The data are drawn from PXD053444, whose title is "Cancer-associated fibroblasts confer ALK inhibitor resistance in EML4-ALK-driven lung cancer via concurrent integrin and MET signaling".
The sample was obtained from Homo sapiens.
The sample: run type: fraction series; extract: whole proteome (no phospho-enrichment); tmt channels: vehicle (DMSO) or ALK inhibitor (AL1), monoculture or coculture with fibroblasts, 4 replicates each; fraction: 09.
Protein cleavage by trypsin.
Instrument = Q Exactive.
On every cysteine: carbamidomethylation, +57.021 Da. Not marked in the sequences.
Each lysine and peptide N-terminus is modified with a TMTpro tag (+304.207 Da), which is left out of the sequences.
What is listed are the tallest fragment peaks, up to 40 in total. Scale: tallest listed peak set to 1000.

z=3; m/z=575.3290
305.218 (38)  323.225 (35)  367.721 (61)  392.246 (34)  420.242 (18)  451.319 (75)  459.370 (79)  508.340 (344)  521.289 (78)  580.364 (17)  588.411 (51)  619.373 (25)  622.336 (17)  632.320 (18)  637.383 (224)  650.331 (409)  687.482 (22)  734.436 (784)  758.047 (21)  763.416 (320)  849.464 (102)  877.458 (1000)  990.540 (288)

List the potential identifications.
SEELNLPEGK
Match confidence: very strong

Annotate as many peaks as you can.
b5 at 877.46, y4 at 734.44, b3 at 650.33, y2 at 508.34, b4 at 763.42, b6 at 990.54, y3 at 637.38, a5 at 849.46, b2 at 521.29, y1 at 451.32, y4++ at 367.72, b1 at 392.25, y3-H2O at 619.37, b3-H2O at 632.32, a3 at 622.34